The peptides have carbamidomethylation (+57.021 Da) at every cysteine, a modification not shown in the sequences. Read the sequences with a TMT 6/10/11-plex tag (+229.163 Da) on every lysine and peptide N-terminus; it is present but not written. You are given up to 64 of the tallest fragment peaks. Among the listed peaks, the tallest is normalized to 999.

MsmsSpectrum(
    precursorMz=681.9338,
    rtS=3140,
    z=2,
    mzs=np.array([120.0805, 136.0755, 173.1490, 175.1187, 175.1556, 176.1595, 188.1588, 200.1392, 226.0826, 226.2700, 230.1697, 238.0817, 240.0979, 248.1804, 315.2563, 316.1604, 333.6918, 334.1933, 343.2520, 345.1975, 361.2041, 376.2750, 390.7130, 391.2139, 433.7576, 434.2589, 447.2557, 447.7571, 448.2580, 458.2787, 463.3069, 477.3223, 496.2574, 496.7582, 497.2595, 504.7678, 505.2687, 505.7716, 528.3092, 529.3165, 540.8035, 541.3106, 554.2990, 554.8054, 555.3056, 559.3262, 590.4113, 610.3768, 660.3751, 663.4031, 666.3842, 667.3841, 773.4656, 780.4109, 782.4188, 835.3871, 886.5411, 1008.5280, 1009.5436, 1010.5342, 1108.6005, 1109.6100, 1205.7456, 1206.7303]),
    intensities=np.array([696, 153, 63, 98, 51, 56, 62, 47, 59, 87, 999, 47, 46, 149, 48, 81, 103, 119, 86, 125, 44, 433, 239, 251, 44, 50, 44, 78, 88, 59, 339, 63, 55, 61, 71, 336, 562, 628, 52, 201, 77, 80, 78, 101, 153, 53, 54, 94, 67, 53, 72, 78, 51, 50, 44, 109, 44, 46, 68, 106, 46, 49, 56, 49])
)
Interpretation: DLTTILTK
Certainty: 0.90
Modified residues: only the fixed ones; Monoisotopic mass: 1361.8536 Da; Precursor mass error: -0.4 ppm; From protein: Nesprin-1 (SYNE1, Q8NF91); Observed mass: 1361.853 Da
Identified fragments: intact tag at 230.1697 | y1 at 376.2750 | b1 at 345.1975 | b3-H2O at 541.3106 | b4 at 660.3751 | y2 at 477.3223 | b2 at 458.2787 | y3 at 590.4113 | b3 at 559.3262 | b5 at 773.4656 | b6 at 886.5411

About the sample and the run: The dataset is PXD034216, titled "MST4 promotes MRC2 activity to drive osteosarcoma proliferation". The analysed material came from Homo sapiens. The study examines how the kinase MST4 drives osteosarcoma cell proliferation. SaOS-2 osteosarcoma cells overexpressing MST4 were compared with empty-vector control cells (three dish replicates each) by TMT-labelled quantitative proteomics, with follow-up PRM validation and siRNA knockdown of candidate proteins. Sample details: strain: SaOS-2; material: osteosarcoma cells; tmt mix: MST4 overexpression and empty vector control, three replicates each. Proteolytic enzyme: trypsin. How were the spectra acquired? On Orbitrap Fusion, using HCD.